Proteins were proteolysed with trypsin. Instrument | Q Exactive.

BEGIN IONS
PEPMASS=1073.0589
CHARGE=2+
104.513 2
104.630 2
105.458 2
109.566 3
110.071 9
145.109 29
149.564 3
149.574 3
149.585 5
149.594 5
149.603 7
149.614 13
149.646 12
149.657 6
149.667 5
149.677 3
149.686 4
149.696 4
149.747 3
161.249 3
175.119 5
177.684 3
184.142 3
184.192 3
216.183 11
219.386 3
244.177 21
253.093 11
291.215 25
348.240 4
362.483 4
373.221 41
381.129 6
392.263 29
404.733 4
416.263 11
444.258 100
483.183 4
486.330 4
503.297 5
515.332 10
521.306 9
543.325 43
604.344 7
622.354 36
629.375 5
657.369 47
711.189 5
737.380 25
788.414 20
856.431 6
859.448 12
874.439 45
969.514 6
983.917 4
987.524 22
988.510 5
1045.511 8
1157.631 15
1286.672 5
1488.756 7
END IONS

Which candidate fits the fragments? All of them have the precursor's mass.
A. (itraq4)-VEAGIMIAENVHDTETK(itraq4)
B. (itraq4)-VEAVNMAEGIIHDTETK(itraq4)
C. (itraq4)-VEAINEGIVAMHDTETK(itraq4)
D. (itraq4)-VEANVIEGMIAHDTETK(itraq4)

B. Compare the matched b and y ions: 9 for A, 18 for B, 9 for C and 11 for D.

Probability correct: 99%
Peak annotations: 110.07 imm H; 145.11 intact tag; 216.18 a_1; 244.18 b_1; 253.09 internal HD; 291.22 y_1; 373.22 b_2; 392.26 y_2; 416.26 a_3; 444.26 b_3; 483.18 internal HDTE; 503.30 y_3-H2O; 515.33 a_4; 521.31 y_3; 543.33 b_4; 604.34 y_4-H2O; 622.35 y_4; 629.38 a_5; 657.37 b_5; 737.38 y_5; 788.41 b_6; 856.43 y_6-H2O; 859.45 b_7; 874.44 y_6; 969.51 y_7-H2O; 987.52 y_7; 1045.51 b_9; 1157.63 y_9; 1286.67 y_10; 1488.76 y_12